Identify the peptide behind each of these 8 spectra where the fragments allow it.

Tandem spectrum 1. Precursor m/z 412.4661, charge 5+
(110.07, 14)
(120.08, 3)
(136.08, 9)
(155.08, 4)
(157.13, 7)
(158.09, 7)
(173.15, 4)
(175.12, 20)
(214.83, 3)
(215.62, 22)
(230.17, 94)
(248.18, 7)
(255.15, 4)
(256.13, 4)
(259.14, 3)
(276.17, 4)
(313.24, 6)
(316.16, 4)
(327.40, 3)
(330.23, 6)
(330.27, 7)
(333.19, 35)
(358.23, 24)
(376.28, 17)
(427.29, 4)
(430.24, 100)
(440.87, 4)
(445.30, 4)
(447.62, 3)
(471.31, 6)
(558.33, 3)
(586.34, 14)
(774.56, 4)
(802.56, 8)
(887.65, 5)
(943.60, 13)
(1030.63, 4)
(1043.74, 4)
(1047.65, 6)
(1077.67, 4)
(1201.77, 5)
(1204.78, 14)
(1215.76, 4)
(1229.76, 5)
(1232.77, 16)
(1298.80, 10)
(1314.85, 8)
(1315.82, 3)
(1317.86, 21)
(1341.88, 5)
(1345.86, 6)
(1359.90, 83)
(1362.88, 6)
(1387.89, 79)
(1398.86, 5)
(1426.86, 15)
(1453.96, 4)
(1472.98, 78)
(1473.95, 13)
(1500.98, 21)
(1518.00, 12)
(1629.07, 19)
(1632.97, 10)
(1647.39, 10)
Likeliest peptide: QLDK(+229.16)SK(+229.16)LK(+229.16)PGTR (medium)
Observed mass: 2057.294 Da
Peak assignments: y1 175.12 | y2 276.17 | y3 333.19 | y4 430.24 | y4^2+ 215.62 | b8 1629.07 | y1-NH3 158.09 | y2-NH3 259.14 | y3-NH3 316.16 | PGT internal 256.13 | K(+229.16)SK(+229.16) internal 802.56 | tag ion 230.17

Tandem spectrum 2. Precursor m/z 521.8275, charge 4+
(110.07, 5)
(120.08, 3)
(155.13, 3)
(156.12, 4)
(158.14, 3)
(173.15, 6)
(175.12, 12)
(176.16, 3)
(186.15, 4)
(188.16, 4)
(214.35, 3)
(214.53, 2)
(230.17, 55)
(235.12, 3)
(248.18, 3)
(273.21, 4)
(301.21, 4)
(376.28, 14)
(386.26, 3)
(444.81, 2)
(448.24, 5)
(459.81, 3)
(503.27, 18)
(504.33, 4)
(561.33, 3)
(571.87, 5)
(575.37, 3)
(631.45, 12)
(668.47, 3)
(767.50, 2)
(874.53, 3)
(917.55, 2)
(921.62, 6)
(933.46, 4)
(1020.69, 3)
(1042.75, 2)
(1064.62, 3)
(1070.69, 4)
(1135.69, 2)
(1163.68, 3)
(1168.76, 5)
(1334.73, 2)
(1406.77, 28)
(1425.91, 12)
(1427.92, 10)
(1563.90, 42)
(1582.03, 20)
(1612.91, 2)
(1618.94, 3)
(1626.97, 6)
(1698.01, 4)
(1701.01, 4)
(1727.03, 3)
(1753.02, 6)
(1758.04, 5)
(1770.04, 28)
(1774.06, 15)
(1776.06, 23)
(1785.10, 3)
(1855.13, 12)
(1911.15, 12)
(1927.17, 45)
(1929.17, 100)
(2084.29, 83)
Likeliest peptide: (+229.16)-ASN(+0.98)GK(+229.16)FVTSK(+229.16)K(+229.16) (medium)
Observed mass: 2083.281 Da
Peak assignments: y1 376.28 | y4 921.62 | y5 1020.69 | y8 1582.03 | b1 301.21 | b3 503.27 | b5 917.55 | b6 1064.62 | b7 1163.68 | y6-H2O^2+ 575.37 | b9-NH3 1334.73 | a1 273.21 | a7 1135.69 | prec 2084.29 | immonium F 120.08 | tag ion 230.17

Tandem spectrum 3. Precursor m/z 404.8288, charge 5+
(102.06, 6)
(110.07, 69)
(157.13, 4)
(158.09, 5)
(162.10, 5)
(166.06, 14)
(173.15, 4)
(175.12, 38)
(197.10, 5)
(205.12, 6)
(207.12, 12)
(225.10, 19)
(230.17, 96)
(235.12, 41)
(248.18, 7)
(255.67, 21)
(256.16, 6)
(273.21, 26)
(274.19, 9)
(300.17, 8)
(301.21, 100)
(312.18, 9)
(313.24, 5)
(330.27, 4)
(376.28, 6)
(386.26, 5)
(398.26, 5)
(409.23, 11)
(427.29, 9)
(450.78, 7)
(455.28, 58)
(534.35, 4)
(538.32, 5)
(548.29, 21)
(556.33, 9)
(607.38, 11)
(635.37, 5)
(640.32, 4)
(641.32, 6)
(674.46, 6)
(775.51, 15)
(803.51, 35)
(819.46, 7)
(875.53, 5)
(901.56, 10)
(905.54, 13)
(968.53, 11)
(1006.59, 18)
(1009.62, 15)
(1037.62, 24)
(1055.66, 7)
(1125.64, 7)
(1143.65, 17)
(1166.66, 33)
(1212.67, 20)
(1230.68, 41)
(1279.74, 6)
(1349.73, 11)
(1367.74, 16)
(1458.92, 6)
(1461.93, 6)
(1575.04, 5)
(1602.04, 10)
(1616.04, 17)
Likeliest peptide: (+229.16)-SK(+229.16)EPHELVGSSPHR picked at isotope +2 (fairly high)
Modified residues: a TMT 6/10/11-plex tag on the N-terminus and a TMT 6/10/11-plex tag on K2
Bond coverage: 10 of 13
Protein match: GON-4-like protein (GON4L, Q3T8J9)
Protein positions: 1886-1899
Observed mass: 2019.108 Da (M+2 peak)
Peak assignments: y1 175.12 | y2 312.18 | y3 409.23 | y3^2+ 205.12 | y6 640.32 | b2 674.46 | b3 803.51 | b4^2+ 450.78 | b5 1037.62 | b6 1166.66 | b7 1279.74 | y1-NH3 158.09 | a3 775.51 | a5 1009.62 | immonium E 102.06 | immonium H 110.07 | tag ion 230.17 | y6 13C 641.32

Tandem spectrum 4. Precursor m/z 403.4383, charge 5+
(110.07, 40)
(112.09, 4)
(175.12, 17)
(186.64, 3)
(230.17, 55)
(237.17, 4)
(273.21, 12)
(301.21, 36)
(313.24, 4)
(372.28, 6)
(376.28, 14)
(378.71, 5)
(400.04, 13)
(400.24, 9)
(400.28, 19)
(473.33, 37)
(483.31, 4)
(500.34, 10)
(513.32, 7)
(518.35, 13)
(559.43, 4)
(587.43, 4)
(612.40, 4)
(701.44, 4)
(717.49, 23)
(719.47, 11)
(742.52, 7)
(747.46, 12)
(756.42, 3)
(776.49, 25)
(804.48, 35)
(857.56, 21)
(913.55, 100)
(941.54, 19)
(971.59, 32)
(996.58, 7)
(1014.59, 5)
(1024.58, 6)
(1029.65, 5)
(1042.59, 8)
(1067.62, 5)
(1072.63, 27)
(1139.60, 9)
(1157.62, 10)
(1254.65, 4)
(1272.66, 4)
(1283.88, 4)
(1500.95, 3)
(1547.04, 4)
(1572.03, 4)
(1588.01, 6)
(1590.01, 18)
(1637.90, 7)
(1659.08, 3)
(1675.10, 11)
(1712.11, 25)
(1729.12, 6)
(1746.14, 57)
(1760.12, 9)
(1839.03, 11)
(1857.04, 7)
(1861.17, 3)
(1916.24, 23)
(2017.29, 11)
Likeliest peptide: (+229.16)-K(+229.16)C(+57.02)GHTN(+0.98)NLRPK(+229.16) (fairly high)
Modified residues: a TMT 6/10/11-plex tag on the N-terminus, a TMT 6/10/11-plex tag on K1, carbamidomethylation on C2, deamidation on N6 and a TMT 6/10/11-plex tag on K11
Bond coverage: 9 of 10
Protein match: Ubiquitin-ribosomal protein eL40 fusion protein (UBA52, P62987)
Protein positions: 114-124
Observed mass: 2012.155 Da
Peak assignments: y1 376.28 | y2 473.33 | y2^2+ 237.17 | y4 742.52 | y6 971.59 | y7 1072.63 | b1 587.43 | b2 747.46 | b3 804.48 | b4 941.54 | b5 1042.59 | b6 1157.62 | b10 1637.90 | y3-NH3 612.40 | b5-H2O 1024.58 | b6-H2O 1139.60 | a1 559.43 | a2 719.47 | a3 776.49 | a4 913.55 | a5 1014.59 | prec-NH3^5+ 400.04 | immonium H 110.07 | immonium R-NH3 112.09 | tag ion 230.17 | prec-NH3^5+ 13C 400.24

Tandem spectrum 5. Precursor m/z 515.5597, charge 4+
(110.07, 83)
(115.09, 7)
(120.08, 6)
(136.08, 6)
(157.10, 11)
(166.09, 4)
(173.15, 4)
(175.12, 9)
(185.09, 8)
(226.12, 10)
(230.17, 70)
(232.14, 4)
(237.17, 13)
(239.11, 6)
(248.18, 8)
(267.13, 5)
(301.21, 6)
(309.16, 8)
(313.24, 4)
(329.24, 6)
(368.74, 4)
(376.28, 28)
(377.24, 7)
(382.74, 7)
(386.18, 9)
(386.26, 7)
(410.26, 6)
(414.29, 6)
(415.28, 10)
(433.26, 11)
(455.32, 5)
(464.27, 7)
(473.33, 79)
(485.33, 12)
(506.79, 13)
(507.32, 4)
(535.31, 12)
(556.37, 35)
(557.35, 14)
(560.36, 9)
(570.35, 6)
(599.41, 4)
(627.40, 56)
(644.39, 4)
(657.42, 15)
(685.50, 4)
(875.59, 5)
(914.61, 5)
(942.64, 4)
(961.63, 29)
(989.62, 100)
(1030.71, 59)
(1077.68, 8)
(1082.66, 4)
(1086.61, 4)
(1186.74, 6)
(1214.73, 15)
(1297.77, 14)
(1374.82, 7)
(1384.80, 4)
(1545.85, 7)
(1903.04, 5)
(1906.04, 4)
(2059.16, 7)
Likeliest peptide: (+229.16)-FSAPK(+229.16)PQTSPSPK(+229.16) (high)
Modified residues: a TMT 6/10/11-plex tag on the N-terminus, a TMT 6/10/11-plex tag on K5 and a TMT 6/10/11-plex tag on K13
Bond coverage: 9 of 12
Protein match: Adenylyl cyclase-associated protein 1 (CAP1, Q01518)
Protein positions: 300-312
Observed mass: 2058.210 Da
Peak assignments: y1 376.28 | y2 473.33 | y2^2+ 237.17 | y3 560.36 | y4 657.42 | b1 377.24 | b2 464.27 | b3 535.31 | b5 989.62 | b7 1214.73 | y2-H2O 455.32 | b8-H2O 1297.77 | b9-H2O 1384.80 | a3 507.32 | a5 961.63 | a7 1186.74 | immonium F 120.08 | tag ion 230.17

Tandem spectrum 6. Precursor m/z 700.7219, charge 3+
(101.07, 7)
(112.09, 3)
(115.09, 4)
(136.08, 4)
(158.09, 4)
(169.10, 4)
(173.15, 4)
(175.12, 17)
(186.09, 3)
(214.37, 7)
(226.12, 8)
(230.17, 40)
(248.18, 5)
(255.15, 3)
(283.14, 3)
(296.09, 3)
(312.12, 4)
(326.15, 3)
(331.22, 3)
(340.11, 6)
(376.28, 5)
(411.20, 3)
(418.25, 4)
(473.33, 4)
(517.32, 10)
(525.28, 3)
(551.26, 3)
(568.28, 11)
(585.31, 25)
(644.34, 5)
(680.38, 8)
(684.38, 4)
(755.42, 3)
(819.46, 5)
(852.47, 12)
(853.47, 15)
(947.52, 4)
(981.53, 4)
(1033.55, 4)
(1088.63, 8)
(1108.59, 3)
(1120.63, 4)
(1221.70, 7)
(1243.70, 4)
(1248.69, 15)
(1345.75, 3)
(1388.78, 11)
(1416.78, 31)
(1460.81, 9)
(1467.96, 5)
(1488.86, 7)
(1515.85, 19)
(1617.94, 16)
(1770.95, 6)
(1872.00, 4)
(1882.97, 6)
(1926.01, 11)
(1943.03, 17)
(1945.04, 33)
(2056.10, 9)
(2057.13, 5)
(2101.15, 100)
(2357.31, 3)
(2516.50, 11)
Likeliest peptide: (+229.16)-TSVYR(+28.03)QQQPAVPQGQR (medium)
Observed mass: 2099.144 Da
Peak assignments: y1 175.12 | y5 585.31 | y6 684.38 | y7 755.42 | y8 852.47 | y10 1108.59 | b1 331.22 | b2 418.25 | b3 517.32 | b4 680.38 | b7 1120.63 | b8 1248.69 | b9 1345.75 | b10 1416.78 | b11 1515.85 | y1-NH3 158.09 | y5-NH3 568.28 | a10 1388.78 | PQG internal 283.14 | PQGQ internal 411.20 | immonium Q 101.07 | immonium R-NH3 112.09 | immonium Y 136.08 | tag ion 230.17

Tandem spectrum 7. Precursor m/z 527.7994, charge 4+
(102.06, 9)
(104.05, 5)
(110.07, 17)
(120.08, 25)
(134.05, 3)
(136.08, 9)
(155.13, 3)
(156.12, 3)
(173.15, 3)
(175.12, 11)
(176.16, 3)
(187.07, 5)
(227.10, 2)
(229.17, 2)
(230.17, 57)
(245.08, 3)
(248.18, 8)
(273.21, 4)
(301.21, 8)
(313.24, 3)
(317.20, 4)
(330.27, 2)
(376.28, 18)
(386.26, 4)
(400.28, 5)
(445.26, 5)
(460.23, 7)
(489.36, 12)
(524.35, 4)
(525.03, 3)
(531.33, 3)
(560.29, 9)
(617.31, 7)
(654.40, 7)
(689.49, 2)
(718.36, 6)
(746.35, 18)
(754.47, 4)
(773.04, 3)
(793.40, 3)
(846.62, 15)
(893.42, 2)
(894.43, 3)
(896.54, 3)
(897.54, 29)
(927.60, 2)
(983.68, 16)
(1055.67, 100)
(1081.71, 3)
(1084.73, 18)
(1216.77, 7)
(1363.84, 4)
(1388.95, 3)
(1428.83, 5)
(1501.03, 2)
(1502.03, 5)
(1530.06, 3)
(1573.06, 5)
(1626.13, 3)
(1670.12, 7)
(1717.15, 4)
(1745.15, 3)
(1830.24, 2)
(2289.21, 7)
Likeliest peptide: (+229.16)-SQN(+0.98)GEFMTHK(+229.16)LK(+229.16) (high)
Modified residues: a TMT 6/10/11-plex tag on the N-terminus, deamidation on N3, a TMT 6/10/11-plex tag on K10 and a TMT 6/10/11-plex tag on K12
Bond coverage: 11 of 11
Protein match: Caldesmon (CALD1, Q05682)
Protein positions: 493-504
Observed mass: 2107.168 Da
Peak assignments: y1 376.28 | y2 489.36 | y3 846.62 | y4 983.68 | y5 1084.73 | b1 317.20 | b2 445.26 | b3 560.29 | b4 617.31 | b5 746.35 | b6 893.42 | a5 718.36 | immonium E 102.06 | immonium M 104.05 | immonium H 110.07 | immonium F 120.08 | tag ion 230.17

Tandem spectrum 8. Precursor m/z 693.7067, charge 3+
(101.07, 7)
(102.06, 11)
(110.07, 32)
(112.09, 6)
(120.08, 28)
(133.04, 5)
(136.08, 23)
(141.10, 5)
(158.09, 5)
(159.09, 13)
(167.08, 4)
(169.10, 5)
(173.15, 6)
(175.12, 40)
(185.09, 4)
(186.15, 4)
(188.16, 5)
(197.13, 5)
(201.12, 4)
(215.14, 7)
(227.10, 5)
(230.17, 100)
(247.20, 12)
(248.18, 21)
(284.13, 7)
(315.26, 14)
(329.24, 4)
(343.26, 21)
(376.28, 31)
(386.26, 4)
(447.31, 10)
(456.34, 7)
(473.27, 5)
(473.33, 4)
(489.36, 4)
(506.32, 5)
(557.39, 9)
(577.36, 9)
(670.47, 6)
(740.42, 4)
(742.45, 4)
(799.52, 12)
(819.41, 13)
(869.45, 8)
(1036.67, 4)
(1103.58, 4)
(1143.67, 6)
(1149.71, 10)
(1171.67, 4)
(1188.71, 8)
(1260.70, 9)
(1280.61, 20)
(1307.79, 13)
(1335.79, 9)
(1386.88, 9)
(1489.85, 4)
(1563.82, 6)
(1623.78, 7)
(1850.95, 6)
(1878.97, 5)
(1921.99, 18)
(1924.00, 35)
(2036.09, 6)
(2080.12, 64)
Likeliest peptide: no reliable match
Observed mass: 2078.098 Da

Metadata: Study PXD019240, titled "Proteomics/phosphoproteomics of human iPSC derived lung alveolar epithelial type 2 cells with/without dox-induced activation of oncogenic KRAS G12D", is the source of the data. The biological material was derived from Homo sapiens. The peptides come from proteins digested with trypsin. Tandem mass spectra were obtained on Q Exactive HF-X. Fragments with a clear isotope pattern were recalculated as singly charged ions.